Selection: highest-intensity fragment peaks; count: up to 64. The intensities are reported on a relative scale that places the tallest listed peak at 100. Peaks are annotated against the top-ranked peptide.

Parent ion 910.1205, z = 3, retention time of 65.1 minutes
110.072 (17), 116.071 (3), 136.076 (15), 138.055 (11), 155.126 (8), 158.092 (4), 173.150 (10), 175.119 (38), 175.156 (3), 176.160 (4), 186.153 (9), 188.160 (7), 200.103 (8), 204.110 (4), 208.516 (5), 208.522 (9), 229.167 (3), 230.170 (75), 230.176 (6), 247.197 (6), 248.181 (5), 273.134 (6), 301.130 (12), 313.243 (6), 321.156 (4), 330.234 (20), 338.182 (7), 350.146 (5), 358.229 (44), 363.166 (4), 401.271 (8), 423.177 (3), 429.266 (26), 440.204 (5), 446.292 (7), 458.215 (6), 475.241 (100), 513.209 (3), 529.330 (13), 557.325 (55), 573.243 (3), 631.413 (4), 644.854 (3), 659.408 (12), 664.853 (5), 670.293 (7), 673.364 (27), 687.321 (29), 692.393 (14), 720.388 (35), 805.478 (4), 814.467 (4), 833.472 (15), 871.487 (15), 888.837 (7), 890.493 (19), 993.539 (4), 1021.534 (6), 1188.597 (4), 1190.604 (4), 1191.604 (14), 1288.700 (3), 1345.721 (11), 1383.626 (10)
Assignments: 110.072: H immonium | 136.076: Y immonium | 158.092: y1-NH3 | 175.119: y1 | 200.103: internal AQ | 230.170: whole tag | 273.134: internal HY-CO | 301.130: internal HY | 321.156: y2-NH3 | 330.234: a1 | 338.182: y2 | 350.146: internal PDH | 358.229: b1 | 363.166: internal AQY | 401.271: a2 | 429.266: b2 | 458.215: y3-NH3 | 475.241: y3 | 513.209: internal PDHY | 529.330: a3 | 557.325: b3 | 573.243: y4-NH3 | 644.854: y8++ | 659.408: internal GPFK[TMT6plex] | 664.853: y9-NH3++ | 670.293: y5-NH3 | 673.364: y9++ | 687.321: y5 | 692.393: a4 | 720.388: b4 | 805.478: a5 | 814.467: internal PFK[TMT6plex]PD | 833.472: b5 | 890.493: b6 | 993.539: a7 | 1021.534: b7 | 1288.700: y8 | 1345.721: y9 | 1383.626: b10
What it could be:
  [TMT6plex]-QAQYLGMSC[Carbamidomethyl]DGPFK[TMT6plex]PDHYR, near certain, 99%
Molecular formula: C115[13C]8H184N30[15N]2O34S2
Calculated monoisotopic mass: 2727.3303 Da
Bonds covered: 13 of 18
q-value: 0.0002
Source protein: Adenosylhomocysteinase (AHCY, P23526)
Organism: Homo sapiens
Residues whose order the peaks leave open: S8-D10, P12-K14, P15-D16

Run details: The analysed material came from Homo sapiens. The sample: run type: fraction series; material: cells; fraction: 5. The peptides come from proteins digested with trypsin. Peptides were fragmented with HCD and the spectra were recorded on Q Exactive HF.